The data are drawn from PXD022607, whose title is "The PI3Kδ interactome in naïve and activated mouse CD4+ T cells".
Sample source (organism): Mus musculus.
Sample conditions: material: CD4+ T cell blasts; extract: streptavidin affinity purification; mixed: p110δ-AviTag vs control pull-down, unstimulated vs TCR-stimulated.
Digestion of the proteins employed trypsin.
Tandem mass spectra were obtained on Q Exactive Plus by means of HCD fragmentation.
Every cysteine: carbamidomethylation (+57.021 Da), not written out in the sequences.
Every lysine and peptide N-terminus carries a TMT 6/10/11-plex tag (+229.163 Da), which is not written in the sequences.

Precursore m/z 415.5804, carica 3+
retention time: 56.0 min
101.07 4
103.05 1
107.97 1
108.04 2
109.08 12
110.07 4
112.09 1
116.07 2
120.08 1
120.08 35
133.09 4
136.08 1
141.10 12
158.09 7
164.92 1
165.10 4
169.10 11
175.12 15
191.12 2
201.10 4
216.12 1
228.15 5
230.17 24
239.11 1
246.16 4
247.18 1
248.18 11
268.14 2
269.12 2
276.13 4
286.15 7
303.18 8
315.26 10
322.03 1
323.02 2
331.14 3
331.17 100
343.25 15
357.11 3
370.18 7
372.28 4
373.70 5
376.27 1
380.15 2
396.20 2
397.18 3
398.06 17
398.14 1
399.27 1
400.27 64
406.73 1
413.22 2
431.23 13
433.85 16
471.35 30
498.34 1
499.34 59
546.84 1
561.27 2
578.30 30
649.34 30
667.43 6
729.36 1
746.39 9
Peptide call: IGVPAFQQR [high]
Formula: C54[13C]4H94N15[15N]O14
Monoisotopic mass: 1243.7240 Da
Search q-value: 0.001
Residues whose order the peaks leave open: none
Annotated peaks:
b(2)	400.27
b(3)	499.34
immonium F	120.08
y(5)	649.34
y(4)	578.30
a(3)	471.35
intact tag	230.17
y(1)	175.12
b(1)	343.25
y(3)	431.23
internal PA-CO	141.10
internal PA	169.10
a(1)	315.26
y(6)	746.39
y(2)	303.18
y(2)-NH3	286.15
y(1)-NH3	158.09
b(5)	667.43
y(6)^2+	373.70
internal FQ	276.13
a(2)	372.28
immonium Q	101.07
y(3)-H2O	413.22
y(4)-NH3	561.27
immonium R-NH3	112.09
y(6)-NH3	729.36
y(3)^2+	216.12